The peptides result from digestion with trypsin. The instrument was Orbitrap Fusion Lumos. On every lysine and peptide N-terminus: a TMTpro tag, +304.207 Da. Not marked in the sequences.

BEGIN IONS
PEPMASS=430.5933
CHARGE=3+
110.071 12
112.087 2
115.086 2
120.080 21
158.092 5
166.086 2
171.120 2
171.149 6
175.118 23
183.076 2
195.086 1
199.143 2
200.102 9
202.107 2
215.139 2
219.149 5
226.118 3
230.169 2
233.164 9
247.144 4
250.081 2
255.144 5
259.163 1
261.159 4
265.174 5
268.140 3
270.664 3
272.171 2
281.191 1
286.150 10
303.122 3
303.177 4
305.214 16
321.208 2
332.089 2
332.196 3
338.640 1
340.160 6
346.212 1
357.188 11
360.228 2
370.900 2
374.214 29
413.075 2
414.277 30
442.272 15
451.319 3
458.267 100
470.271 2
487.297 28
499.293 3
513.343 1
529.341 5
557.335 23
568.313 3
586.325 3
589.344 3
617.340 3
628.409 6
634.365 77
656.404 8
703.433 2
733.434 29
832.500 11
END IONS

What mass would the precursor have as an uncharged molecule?
Taking the proton mass 1.00728 off the m/z and then multiplying by 3 gives 1288.758 Da.

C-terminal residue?
That is arginine (R).

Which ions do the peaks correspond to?
- 175.118: y(1) +R
- 303.177: y(2) +Q
- 374.214: y(3) +A
- 487.297: y(4) +I
- 634.365: y(5) +F
- 733.434: y(6) +V
- 832.500: y(7) +V
- 458.267: b(1) +H[+15.9949]
- 557.335: b(2) +V
- 656.404: b(3) +V
- 158.092: y(1)-NH3
- 286.150: y(2)-NH3
- 357.188: y(3)-NH3
- 470.271: y(4)-NH3
- 617.340: y(5)-NH3
- 529.341: a(2)
- 628.409: a(3)
- 171.149: internal-VV-CO
- 199.143: internal-VV
- 200.102: internal-AQ
- 219.149: internal-VF-CO
- 233.164: internal-FI-CO
- 247.144: internal-VF
- 261.159: internal-FI
- 332.196: internal-FIA
- 346.212: internal-VVF
- 360.228: internal-VFI
- 110.071: imm(H)
- 112.087: imm(R-NH3)
- 120.080: imm(F)
- 305.214: whole tag

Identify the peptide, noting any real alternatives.
H[+15.9949]VVFIAQR
Reliability: 90%
Other contenders: n/a